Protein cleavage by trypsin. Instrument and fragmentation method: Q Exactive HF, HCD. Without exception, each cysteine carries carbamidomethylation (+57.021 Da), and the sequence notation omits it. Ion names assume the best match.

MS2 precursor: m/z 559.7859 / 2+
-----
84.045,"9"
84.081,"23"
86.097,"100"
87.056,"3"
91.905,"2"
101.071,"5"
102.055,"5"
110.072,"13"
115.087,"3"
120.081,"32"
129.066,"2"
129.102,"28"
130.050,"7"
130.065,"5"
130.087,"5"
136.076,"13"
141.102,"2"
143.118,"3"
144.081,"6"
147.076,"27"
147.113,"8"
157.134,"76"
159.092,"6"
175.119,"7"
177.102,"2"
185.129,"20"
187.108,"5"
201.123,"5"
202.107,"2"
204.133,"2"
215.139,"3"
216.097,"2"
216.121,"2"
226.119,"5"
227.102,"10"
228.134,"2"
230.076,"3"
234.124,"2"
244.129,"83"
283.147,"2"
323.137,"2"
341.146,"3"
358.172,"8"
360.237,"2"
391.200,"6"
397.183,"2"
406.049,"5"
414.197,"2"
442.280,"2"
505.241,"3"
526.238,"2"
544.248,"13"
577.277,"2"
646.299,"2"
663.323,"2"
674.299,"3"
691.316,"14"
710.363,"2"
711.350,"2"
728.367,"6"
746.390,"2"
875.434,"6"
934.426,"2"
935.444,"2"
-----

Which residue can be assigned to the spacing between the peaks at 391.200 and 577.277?
The residue matching the gap of 186.077 is tryptophan (W), residue mass 186.079.

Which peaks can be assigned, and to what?
147.076 [y1]; 244.129 [y2]; 391.200 [y3]; 577.277 [y4]; 934.426 [y7]; 185.129 [b2]; 414.197 [b4]; 728.367 [b6]; 875.434 [b7]; 129.066 [y1-H2O]; 130.050 [y1-NH3]; 226.119 [y2-H2O]; 227.102 [y2-NH3]; 710.363 [b6-H2O]; 711.350 [b6-NH3]; 157.134 [a2]; 228.134 [internal-IN]; 230.076 [internal-ND]; 358.172 [internal-NDK]; 544.248 [internal-NDKW]; 84.045 [Imm-Q-NH3]; 84.081 [Imm-K-NH3]; 86.097 [Imm-L/I]; 87.056 [Imm-N]; 101.071 [Imm-Q]; 120.081 [Imm-F]; 159.092 [Imm-W]

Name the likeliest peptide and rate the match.
AINDKWFPQ (99%)

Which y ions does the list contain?
y1, y2, y3, y4 and y7.

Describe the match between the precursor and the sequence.
The theoretical value, m/z 559.7851, yields a relative error of +1.4 ppm.

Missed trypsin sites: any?
missed=1; after K5.

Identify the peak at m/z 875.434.
That peak, m/z 875.434, is b7: the first 7 residues (AINDKWF), charge 1+.